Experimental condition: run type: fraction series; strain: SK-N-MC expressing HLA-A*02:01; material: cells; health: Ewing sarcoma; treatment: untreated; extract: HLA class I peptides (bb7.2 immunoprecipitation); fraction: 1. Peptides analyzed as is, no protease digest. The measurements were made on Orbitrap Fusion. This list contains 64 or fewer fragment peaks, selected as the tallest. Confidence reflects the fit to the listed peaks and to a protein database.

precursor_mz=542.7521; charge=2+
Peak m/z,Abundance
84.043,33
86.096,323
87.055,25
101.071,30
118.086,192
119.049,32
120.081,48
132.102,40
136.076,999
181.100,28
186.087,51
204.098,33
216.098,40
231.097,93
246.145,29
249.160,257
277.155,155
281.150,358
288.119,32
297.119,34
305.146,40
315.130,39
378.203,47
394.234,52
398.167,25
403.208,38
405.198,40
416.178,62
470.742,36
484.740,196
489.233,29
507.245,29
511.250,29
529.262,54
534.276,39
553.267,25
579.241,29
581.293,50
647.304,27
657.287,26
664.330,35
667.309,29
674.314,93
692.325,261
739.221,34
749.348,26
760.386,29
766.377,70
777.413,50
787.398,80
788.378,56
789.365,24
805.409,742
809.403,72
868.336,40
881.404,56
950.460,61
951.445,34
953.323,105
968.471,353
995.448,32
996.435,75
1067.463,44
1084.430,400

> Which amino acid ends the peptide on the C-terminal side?
Alanine [A].

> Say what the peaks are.
84.043: imm E-H2O | 86.096: imm L/I | 87.055: imm N | 120.081: imm F | 136.076: imm Y | 186.087: y(2)-H2O | 204.098: y(2) | 249.160: a(2) | 277.155: b(2) | 553.267: b(4) | 667.309: b(5) | 749.348: b(6)-NH3 | 766.377: b(6) | 881.404: b(7) | 995.448: b(8)

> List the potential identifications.
#1 YLFENVDNA (99%)